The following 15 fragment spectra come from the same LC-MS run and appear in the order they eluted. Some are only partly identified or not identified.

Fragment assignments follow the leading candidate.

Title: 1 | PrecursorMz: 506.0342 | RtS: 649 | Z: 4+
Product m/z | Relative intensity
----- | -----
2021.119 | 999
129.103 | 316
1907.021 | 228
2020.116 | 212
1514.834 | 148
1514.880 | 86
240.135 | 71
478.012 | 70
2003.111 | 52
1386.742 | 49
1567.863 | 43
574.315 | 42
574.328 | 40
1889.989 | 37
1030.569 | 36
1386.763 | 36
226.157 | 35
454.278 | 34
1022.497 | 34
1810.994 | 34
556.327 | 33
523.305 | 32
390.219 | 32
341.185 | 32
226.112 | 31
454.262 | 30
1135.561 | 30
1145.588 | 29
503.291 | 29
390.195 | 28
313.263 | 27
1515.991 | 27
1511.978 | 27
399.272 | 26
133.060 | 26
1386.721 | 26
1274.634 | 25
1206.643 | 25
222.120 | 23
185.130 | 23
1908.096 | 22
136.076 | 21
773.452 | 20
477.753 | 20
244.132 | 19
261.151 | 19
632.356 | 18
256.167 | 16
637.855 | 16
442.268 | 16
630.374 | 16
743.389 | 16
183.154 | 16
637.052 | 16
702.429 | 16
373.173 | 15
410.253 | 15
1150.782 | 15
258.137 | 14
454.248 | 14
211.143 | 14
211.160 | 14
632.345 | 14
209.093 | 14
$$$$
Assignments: {"y1": 133.060, "y2": 261.151, "y3": 390.195, "y4": 503.291, "y5": 574.315, "y7": 773.452, "y14": 1567.863, "y16": 1810.994, "b2": 211.143, "b4": 454.262, "b10": 1135.561, "y2-NH3": 244.132, "y3-NH3": 373.173, "y13-H2O": 1386.763, "y17-H2O": 1889.989, "imm. Y": 136.076}
Hits: {"IPKDYKTM[+15.9949]AALAKAIEKN": 0.90}
Modified residues: oxidation on M8
Precursor mass error: +2.5 ppm
Source protein: cAMP-dependent protein kinase type I-alpha regulatory subunit (PRKAR1A, P10644)
Position in protein: 118-135

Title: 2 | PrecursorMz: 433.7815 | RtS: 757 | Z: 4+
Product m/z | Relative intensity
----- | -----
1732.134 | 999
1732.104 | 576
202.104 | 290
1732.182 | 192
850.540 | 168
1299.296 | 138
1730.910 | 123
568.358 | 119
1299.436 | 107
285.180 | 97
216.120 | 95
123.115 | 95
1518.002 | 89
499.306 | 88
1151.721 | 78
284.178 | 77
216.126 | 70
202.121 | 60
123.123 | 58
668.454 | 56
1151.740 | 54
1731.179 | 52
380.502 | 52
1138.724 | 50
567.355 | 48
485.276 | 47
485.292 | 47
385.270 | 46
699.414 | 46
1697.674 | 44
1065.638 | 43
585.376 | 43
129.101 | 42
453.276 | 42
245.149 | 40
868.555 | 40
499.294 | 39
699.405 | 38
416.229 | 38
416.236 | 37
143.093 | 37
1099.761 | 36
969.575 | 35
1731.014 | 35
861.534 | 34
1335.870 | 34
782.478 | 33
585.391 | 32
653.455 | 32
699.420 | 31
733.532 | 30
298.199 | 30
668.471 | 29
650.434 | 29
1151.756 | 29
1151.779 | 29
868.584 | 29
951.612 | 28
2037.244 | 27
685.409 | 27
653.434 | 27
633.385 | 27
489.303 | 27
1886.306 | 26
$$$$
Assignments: nothing assigned
Hits: unidentified

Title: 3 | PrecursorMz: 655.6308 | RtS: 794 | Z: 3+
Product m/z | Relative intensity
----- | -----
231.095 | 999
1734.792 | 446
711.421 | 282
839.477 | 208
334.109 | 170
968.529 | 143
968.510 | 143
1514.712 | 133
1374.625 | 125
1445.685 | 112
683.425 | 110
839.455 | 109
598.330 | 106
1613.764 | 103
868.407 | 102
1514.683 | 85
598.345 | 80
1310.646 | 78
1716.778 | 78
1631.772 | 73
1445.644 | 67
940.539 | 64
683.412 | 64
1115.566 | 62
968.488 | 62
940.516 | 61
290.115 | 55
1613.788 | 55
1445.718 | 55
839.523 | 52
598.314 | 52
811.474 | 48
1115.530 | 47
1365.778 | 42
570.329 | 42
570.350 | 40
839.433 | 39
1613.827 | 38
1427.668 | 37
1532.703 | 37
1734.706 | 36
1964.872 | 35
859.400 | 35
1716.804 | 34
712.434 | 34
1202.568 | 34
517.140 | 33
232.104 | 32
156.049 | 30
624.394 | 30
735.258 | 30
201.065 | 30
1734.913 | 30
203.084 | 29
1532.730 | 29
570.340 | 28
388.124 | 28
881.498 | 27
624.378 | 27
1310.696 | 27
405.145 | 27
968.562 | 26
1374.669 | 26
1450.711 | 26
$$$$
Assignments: {"y2": 231.095, "y3": 334.109, "b6": 598.330, "b7": 711.421, "b8": 839.477, "b9": 968.510, "b10": 1115.566, "b11": 1202.568, "b13": 1374.625, "b14": 1445.685, "b15": 1532.703, "b16": 1631.772, "b17": 1734.792, "b14-H2O": 1427.668, "b15-H2O": 1514.683, "b16-H2O": 1613.764, "b17-H2O": 1716.778, "a6": 570.340, "a7": 683.425, "a8": 811.474, "a9": 940.516, "precursor": 1964.872, "int(VC)": 203.084, "int(SVC)": 290.115, "int(QEM[+15.9949])": 405.145}
Hits: {"SPSRGLIQEM[+15.9949]SGDASVCPD": 0.99}
Modified residues: oxidation on M10
Precursor mass error: +4.6 ppm
Source protein: Semaphorin-4D (SEMA4D, Q92854)
Position in protein: 537-555

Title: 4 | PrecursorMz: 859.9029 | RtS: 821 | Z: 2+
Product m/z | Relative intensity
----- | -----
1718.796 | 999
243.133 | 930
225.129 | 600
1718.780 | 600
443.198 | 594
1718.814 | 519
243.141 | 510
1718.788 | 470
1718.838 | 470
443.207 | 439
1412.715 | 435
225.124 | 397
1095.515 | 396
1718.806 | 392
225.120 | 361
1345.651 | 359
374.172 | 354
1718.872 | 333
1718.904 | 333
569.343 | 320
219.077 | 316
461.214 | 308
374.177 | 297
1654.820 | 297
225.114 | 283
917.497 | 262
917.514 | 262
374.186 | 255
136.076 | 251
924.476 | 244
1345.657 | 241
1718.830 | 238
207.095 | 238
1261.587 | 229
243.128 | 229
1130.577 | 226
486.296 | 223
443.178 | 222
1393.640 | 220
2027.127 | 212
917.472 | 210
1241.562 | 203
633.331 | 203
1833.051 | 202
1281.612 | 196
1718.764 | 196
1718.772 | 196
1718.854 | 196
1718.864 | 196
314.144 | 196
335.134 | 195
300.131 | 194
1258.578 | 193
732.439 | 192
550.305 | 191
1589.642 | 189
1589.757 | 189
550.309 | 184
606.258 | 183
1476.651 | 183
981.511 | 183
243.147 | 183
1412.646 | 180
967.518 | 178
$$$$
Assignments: {"y12": 1258.578, "y13": 1345.651, "y14": 1476.651, "y15": 1589.757, "b2": 243.133, "b3": 374.172, "b4": 461.214, "y12-NH3": 1241.562, "b2-H2O": 225.124, "b4-H2O": 443.198, "b13-H2O": 1393.640, "precursor": 1718.788}
Hits: {"EIMSSQPLPM[+15.9949]SPPSTT": 0.90}
Modified residues: oxidation on M10
Precursor mass error: +0.6 ppm
Source protein: Transmembrane protease serine 9 (TMPRSS9, Q7Z410)
Position in protein: 733-748

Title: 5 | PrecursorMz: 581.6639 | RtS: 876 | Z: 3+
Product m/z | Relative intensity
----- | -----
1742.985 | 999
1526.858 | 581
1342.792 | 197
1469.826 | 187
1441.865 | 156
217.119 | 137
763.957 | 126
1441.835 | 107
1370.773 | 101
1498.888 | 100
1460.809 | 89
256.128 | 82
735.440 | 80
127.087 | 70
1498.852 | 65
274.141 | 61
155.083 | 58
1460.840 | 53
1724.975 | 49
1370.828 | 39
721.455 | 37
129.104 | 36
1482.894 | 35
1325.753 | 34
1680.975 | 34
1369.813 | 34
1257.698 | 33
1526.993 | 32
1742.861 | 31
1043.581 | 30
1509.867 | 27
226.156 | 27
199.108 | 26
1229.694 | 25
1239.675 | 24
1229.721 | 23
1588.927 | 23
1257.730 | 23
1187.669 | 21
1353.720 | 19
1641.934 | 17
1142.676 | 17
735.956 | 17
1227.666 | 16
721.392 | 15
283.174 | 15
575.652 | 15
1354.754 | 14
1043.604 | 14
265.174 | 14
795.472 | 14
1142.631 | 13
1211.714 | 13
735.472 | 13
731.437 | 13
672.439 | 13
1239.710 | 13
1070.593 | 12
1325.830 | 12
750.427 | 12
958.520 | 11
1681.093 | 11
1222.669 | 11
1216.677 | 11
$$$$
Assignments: {"y2": 217.119, "y3": 274.141, "y13": 1460.809, "y14": 1588.927, "b2": 155.083, "b3": 283.174, "b11": 1257.698, "b12": 1370.773, "b13": 1469.826, "b14": 1526.858, "y2-H2O": 199.108, "y3-H2O": 256.128, "b11-H2O": 1239.675, "b12-NH3": 1353.720, "a2": 127.087, "a11": 1229.694, "precursor-H2O^3+": 575.652, "precursor": 1742.985}
Hits: {"GPKPLFRRMSSLVGPT": 0.90}
Modified residues: none
Precursor mass error: +2.1 ppm
Source protein: B-lymphocyte antigen CD20 (MS4A1, P11836)
Position in protein: 26-41

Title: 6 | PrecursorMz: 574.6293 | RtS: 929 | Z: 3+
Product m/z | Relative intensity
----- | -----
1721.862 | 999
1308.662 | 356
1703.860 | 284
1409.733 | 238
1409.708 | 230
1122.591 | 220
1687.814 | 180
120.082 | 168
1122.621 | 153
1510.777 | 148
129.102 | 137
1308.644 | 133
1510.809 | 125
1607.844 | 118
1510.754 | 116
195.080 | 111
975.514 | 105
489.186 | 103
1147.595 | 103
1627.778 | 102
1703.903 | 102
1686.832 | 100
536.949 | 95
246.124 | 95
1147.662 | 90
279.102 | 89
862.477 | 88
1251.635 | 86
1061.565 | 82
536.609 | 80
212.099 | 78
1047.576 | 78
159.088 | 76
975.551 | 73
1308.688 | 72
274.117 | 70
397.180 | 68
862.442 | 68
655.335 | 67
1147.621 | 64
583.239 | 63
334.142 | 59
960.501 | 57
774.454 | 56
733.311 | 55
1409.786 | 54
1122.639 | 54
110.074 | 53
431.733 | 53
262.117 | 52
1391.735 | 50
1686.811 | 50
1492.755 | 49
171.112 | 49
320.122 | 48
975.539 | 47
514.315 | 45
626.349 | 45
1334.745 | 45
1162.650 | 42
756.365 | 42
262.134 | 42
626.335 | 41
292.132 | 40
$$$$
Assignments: {"y2": 262.117, "y8": 862.442, "y8^2+": 431.733, "y9": 975.539, "y10": 1122.591, "y11": 1251.635, "y11^2+": 626.335, "y12": 1308.662, "y13": 1409.708, "y14": 1510.754, "y15": 1607.844, "y15^3+": 536.609, "b2": 212.099, "y14-H2O": 1492.755, "b2-NH3": 195.080, "b6-NH3": 583.239, "imm. F": 120.082, "imm. W": 159.088}
Hits: {"NPTTGEFLGRTAKSWG": 0.99}
Modified residues: none
Precursor mass error: +7.4 ppm
Source protein: Sodium/potassium-transporting ATPase subunit beta-3 (ATP1B3, P54709)
Position in protein: 22-37

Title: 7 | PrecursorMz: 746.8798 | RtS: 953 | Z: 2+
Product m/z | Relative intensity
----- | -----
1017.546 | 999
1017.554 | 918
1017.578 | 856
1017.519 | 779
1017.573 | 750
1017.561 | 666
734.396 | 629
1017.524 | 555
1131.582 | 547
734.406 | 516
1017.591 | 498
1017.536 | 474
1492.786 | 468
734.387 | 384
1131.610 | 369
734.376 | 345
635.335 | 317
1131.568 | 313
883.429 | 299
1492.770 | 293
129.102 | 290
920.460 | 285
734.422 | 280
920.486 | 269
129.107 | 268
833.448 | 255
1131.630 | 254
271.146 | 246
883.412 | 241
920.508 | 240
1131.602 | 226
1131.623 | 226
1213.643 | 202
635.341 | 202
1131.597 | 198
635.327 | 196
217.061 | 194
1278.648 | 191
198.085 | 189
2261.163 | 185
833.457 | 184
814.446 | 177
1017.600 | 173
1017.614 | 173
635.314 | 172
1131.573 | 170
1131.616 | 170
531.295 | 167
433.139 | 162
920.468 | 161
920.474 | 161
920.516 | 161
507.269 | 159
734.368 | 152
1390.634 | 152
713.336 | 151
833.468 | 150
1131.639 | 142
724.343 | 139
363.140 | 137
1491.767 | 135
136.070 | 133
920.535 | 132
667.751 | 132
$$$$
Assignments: {"y5": 507.269, "y6": 635.327, "y7": 734.396, "y8": 833.468, "y9": 920.486, "y10": 1017.546, "y11": 1131.597, "y12": 1278.648, "b11": 1213.643, "precursor": 1492.770}
Hits: {"ITM[+15.9949]NPSVVQRAFGG": 0.90}
Modified residues: oxidation on M3
Precursor mass error: -3.6 ppm
Source protein: CMP-N-acetylneuraminate-poly-alpha-2,8-sialyltransferase (ST8SIA4, Q92187)
Position in protein: 188-201

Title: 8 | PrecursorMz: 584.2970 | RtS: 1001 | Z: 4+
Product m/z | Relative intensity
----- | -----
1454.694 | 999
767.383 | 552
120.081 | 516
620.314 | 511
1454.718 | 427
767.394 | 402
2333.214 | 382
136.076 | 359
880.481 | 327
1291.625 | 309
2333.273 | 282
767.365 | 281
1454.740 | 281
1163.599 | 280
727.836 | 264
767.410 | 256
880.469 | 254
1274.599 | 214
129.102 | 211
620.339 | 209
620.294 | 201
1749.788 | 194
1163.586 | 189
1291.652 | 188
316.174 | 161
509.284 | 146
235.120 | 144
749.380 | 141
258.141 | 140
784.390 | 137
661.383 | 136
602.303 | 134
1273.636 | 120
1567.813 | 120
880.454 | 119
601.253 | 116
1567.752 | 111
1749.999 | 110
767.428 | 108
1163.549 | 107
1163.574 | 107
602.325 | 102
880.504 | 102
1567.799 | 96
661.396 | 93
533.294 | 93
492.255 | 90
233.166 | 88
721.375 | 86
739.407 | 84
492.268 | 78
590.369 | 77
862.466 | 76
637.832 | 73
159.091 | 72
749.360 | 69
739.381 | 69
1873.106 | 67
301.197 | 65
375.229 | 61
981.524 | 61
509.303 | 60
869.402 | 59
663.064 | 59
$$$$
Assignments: {"y3": 375.229, "y6": 661.383, "y10": 1163.574, "y11": 1291.625, "y12": 1454.694, "y12^2+": 727.836, "y13": 1567.752, "y13^2+": 784.390, "b2": 235.120, "b5": 492.255, "b6": 620.314, "b7": 767.383, "b8": 880.469, "y1-H2O": 129.102, "y2-H2O": 258.141, "y11-H2O": 1273.636, "y11-NH3": 1274.599, "b3-H2O": 316.174, "b6-H2O": 602.303, "b7-H2O": 749.380, "b8-H2O": 862.466, "imm. F": 120.081, "imm. Y": 136.076, "imm. W": 159.091}
Hits: {"HPVTGQFLYQDSNWASKVEK": 0.90}
Modified residues: none
Precursor mass error: +6.4 ppm
Source protein: Transferrin receptor protein 1 (TFRC, P02786)
Position in protein: 515-534

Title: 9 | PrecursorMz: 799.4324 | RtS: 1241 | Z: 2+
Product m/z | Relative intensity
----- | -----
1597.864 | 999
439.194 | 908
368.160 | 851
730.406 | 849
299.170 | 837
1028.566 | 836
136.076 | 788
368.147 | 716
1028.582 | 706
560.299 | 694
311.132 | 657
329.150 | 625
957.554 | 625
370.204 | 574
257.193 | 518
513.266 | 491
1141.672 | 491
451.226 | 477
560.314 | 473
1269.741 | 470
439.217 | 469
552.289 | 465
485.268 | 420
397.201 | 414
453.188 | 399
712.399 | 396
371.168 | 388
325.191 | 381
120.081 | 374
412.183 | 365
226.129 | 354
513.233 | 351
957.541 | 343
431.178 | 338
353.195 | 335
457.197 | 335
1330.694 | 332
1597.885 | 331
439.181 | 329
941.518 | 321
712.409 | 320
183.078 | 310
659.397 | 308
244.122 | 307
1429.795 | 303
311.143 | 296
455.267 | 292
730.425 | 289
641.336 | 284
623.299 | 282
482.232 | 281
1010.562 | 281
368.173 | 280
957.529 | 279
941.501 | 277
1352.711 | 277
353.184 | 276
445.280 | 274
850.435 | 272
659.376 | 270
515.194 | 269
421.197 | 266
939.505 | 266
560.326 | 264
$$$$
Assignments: {"y4": 445.280, "y5": 560.299, "y6": 659.376, "y7": 730.406, "y9": 957.541, "y10": 1028.566, "y11": 1141.672, "y13": 1269.741, "b3": 329.150, "b5": 457.197, "b7": 641.336, "b10": 939.505, "b14": 1352.711, "y7-H2O": 712.399, "y10-H2O": 1010.562, "b2-H2O": 183.078, "b3-H2O": 311.132, "b4-H2O": 368.160, "b5-H2O": 439.194, "b6-H2O": 552.289, "b9-H2O": 850.435, "precursor": 1597.864}
Hits: {"EAQGALANIAVDKANL": 0.99}
Modified residues: none
Precursor mass error: +1.9 ppm
Source protein: HLA class II histocompatibility antigen, DR alpha chain (HLA-DRA, P01903)
Position in protein: 80-95

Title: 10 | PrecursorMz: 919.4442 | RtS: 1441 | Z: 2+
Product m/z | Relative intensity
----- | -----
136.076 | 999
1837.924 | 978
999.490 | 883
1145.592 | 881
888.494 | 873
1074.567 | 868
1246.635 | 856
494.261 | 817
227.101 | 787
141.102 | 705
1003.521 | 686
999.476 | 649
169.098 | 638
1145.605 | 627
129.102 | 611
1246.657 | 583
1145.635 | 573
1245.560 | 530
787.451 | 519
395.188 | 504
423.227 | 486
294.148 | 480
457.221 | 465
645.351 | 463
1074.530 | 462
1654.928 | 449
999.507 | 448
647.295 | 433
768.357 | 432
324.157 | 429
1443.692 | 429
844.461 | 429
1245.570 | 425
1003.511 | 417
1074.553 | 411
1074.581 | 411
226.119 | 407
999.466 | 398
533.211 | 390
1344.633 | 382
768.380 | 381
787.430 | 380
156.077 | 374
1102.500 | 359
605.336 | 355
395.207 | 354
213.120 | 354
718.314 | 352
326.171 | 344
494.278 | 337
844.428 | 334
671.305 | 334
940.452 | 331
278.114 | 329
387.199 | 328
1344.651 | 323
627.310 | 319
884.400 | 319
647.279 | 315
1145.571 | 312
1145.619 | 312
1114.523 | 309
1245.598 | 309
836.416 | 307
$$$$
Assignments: {"y1": 156.077, "y5": 647.279, "y6": 718.314, "y9": 999.490, "y10": 1114.523, "y11": 1245.560, "y12": 1344.633, "y13": 1443.692, "b2": 169.098, "b4": 395.188, "b5": 494.261, "a2": 141.102, "int(PPE)": 324.157, "int(PEV)": 326.171, "int(PPEV)": 423.227, "int(PEVVMD)": 671.305, "imm. Y": 136.076}
Hits: {"APPEVVMDPALAAQYEH": 0.99}
Modified residues: none
Precursor mass error: +1.2 ppm
Source protein: GTP-binding nuclear protein Ran (RAN, P62826)
Position in protein: 183-199

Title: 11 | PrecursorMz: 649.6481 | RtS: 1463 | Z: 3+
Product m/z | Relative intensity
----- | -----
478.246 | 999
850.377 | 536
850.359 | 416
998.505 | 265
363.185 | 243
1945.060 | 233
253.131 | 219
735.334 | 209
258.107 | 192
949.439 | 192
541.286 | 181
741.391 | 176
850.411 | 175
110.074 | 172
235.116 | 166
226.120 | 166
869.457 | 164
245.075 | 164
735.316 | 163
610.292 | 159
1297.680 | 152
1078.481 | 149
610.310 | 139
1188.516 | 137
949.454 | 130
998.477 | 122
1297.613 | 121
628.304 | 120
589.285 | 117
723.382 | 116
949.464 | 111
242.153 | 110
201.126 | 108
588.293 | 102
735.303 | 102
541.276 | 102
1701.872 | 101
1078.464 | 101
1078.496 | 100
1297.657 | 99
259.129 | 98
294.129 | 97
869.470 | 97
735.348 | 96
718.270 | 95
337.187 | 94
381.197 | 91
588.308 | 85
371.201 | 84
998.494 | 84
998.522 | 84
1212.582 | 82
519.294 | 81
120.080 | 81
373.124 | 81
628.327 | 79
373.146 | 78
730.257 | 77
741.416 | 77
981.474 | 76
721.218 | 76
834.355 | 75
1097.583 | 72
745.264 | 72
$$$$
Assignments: {"y2": 253.131, "y4": 478.246, "y6": 735.348, "y7": 850.377, "y8": 949.439, "y9": 1078.481, "b5": 541.276, "b6": 628.304, "b7": 741.391, "b8": 869.457, "b9": 998.494, "b10": 1097.583, "b11": 1212.582, "y10-H2O": 1188.516, "b6-H2O": 610.292, "b7-H2O": 723.382, "b9-NH3": 981.474, "imm. H": 110.074}
Hits: {"WSGPLSLQEVDEQPQHP": 0.99}
Modified residues: none
Precursor mass error: +2.8 ppm
Source protein: Phosphatidylethanolamine-binding protein 1 (PEBP1, P30086)
Position in protein: 8-24

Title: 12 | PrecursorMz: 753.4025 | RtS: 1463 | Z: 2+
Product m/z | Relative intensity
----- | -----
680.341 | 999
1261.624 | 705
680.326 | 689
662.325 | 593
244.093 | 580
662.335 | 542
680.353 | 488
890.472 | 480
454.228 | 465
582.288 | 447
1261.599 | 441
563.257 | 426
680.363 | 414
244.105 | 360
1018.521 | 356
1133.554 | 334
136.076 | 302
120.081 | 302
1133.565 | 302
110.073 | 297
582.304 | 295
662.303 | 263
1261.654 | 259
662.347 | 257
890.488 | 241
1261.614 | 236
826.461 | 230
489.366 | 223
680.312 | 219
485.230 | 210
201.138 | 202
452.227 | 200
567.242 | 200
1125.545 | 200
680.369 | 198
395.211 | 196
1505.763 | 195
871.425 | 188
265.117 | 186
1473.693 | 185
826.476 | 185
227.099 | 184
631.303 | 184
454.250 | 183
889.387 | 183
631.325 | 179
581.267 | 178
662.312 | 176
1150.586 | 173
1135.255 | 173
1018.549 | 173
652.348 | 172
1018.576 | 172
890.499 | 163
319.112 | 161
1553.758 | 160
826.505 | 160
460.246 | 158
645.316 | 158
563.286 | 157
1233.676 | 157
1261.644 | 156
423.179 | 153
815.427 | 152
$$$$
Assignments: {"y8": 826.461, "b6": 581.267, "b7": 680.341, "b9": 890.472, "b11": 1018.521, "b12": 1133.554, "b13": 1261.614, "b13^2+": 631.303, "b6-H2O": 563.257, "b7-H2O": 662.325, "int(GAD)": 244.093, "int(PLGAD)": 454.228, "int(PLGADQ)": 582.288, "imm. H": 110.073}
Hits: {"LDGHGTVPLGADQIL": 0.90}
Modified residues: none
Precursor mass error: +1.3 ppm
Source protein: Phospholipid-transporting ATPase IA (ATP8A1, Q9Y2Q0)
Position in protein: 237-251

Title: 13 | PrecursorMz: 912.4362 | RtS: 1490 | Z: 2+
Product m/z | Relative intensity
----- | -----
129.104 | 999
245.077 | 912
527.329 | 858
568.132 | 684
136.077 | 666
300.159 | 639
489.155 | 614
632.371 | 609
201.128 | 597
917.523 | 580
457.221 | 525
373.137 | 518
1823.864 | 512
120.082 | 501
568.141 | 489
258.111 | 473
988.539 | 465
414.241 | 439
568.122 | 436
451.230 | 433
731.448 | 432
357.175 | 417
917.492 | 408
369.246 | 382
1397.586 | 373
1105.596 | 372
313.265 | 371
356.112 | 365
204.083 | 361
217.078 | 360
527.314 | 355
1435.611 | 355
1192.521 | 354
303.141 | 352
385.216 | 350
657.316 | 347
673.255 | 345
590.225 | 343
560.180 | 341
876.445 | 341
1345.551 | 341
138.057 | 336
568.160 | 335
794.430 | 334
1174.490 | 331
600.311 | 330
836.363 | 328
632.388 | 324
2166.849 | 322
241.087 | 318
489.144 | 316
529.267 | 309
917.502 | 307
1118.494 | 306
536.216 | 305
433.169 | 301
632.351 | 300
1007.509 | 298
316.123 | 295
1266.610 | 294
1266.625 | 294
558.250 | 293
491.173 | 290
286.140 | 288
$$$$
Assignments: {"y6": 632.371, "y7": 731.448, "y9": 917.492, "y10": 988.539, "y12": 1266.625, "b3": 300.159, "b5": 558.250, "b6": 673.255, "b11": 1192.521, "b13": 1435.611, "y2-H2O": 201.128, "b11-H2O": 1174.490, "precursor": 1823.864, "imm. Y": 136.077}
Hits: {"IADEEDYAGEVKDLGLS": 0.90}
Modified residues: none
Precursor mass error: +5.8 ppm
Source protein: Protein disulfide-isomerase A4 (PDIA4, P13667)
Position in protein: 452-468

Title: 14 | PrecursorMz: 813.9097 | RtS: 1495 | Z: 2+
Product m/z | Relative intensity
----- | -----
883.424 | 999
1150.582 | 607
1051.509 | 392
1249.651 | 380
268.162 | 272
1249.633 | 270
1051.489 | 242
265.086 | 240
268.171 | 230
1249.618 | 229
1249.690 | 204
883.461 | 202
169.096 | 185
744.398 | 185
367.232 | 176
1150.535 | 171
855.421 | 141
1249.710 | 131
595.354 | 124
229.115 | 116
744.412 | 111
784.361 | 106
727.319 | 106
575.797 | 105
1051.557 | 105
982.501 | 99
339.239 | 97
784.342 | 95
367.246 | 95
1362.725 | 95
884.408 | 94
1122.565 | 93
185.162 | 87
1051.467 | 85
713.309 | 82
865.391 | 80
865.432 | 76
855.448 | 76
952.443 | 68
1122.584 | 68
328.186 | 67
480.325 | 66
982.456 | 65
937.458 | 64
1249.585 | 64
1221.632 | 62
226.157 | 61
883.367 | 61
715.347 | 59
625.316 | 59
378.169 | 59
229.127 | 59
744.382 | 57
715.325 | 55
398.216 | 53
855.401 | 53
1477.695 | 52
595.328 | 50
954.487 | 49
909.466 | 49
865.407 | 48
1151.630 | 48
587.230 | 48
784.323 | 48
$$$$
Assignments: {"y2": 265.086, "y3": 378.169, "y7": 744.398, "b2": 169.096, "b7": 727.319, "b8": 784.342, "b9": 883.424, "b11": 1051.509, "b12": 1150.582, "b12^2+": 575.797, "b13": 1249.651, "b13^2+": 625.316, "b14": 1362.725, "b9-H2O": 865.407, "a9": 855.421, "a12": 1122.584, "int(PK)": 226.157, "int(VID)": 328.186, "int(VPAV)": 367.232}
Hits: {"APKGDEEGVPAVVIDM": 0.99}
Modified residues: none
Precursor mass error: +4.8 ppm
Source protein: Plastin-2 (LCP1, P13796)
Position in protein: 307-322

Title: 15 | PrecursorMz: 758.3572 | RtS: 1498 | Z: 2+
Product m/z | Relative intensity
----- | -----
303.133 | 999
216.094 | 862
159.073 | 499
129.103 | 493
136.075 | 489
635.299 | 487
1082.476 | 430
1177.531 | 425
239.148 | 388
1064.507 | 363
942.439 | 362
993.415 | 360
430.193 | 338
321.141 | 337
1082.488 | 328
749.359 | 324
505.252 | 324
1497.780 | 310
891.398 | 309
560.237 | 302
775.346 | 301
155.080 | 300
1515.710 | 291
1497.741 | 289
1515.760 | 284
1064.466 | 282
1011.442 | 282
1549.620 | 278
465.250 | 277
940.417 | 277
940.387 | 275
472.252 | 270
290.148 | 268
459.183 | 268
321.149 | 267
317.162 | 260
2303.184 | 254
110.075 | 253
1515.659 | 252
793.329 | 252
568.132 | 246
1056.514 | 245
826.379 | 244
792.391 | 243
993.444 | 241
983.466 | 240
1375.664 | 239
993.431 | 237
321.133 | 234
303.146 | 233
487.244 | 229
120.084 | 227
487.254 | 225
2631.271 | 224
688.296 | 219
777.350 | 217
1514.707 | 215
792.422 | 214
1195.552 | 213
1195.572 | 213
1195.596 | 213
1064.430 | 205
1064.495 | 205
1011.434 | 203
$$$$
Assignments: {"y4": 321.141, "y6": 505.252, "b2": 155.080, "b8": 793.329, "b9": 940.417, "b10": 1011.442, "b11": 1082.476, "b12": 1195.572, "y3-H2O": 216.094, "y4-H2O": 303.133, "y6-H2O": 487.254, "y9-H2O": 792.391, "b7-H2O": 688.296, "b10-H2O": 993.431, "b11-H2O": 1064.466, "b12-H2O": 1177.531, "a3": 290.148, "precursor-H2O^2+": 749.359, "imm. Y": 136.075}
Hits: {"GPYSETASFAALSGGT": 0.90}
Modified residues: none
Precursor mass error: +7.2 ppm
Source protein: E3 ubiquitin-protein ligase RNF19B (RNF19B, Q6ZMZ0)
Position in protein: 508-523

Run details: The sample was sourced from Homo sapiens. The sample: run type: fraction series; strain: IHW09090; material: HLA-homozygous B lymphoblastoid cells; medium: RPMI with 15% fetal bovine serum and sodium pyruvate; extract: HLA-DQ-bound peptides (SPVL3 antibody affinity eluate); fraction: RP-HPLC fraction 22. The workflow contained no protease digestion step. Spectra were acquired on TripleTOF 5600.